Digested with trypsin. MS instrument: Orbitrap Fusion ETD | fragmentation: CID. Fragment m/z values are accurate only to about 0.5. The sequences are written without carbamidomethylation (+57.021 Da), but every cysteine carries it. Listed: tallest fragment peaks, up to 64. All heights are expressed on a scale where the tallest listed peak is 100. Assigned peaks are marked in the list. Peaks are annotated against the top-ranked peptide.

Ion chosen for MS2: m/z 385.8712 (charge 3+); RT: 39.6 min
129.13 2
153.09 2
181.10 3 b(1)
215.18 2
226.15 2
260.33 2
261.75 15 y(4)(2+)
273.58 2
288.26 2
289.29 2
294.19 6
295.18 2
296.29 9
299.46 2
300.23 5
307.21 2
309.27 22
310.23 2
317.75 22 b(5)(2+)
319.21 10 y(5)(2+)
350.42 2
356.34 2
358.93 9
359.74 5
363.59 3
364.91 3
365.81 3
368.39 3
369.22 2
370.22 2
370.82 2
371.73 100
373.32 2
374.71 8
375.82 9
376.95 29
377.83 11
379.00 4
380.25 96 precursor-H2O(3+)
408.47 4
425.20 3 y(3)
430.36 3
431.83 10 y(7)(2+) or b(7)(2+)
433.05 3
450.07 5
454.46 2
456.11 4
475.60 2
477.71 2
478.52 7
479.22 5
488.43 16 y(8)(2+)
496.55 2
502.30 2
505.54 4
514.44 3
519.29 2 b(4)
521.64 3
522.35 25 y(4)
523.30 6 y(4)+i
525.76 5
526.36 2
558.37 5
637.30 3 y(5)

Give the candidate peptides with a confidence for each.
(carb)-HLPKDPMFK
P(correct): 0.90

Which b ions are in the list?
b1, b4 and b5.

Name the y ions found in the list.
y3, y4, y5 and y8.